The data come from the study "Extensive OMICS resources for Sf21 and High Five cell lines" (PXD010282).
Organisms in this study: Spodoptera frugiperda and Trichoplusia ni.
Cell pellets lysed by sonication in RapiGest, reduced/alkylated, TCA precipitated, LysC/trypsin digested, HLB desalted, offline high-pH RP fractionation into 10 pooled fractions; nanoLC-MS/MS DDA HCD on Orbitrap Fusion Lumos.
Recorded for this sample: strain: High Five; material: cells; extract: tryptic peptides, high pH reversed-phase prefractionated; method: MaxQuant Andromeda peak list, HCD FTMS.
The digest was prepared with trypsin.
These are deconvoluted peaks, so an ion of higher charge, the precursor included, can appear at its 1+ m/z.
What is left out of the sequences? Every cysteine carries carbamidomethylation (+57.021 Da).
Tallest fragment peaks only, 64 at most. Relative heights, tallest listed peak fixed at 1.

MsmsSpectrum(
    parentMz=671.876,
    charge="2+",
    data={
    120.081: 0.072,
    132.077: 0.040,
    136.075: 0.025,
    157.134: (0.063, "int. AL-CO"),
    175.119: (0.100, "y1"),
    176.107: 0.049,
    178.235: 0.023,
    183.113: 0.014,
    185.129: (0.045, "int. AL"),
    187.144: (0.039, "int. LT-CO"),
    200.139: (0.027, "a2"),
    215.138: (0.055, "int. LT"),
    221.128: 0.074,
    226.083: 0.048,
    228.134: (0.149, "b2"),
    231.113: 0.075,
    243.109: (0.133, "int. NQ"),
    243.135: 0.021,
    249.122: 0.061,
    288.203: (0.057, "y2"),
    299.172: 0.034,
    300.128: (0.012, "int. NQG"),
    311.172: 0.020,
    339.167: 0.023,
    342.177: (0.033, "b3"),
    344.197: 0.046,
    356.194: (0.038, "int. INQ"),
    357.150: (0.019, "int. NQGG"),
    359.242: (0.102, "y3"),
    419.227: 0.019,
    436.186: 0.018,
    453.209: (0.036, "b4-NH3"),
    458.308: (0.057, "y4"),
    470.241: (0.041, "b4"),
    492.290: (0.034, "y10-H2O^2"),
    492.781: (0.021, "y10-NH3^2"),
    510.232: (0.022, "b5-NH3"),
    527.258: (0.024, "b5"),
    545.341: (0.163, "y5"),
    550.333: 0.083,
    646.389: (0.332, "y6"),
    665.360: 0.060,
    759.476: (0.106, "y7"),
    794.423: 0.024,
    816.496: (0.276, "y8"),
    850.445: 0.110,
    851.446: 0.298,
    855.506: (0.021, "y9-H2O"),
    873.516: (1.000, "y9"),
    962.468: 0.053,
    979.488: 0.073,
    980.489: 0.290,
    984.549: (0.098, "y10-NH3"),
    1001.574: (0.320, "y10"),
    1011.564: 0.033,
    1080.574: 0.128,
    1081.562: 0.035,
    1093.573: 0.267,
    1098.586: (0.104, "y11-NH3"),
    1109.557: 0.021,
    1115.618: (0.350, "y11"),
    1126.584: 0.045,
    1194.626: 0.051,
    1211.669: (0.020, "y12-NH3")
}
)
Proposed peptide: [Carbamyl]-AINQGGLTSVALR
Assignment confidence: likely
Alternatives: nothing close
Neutral mass: 1341.737 Da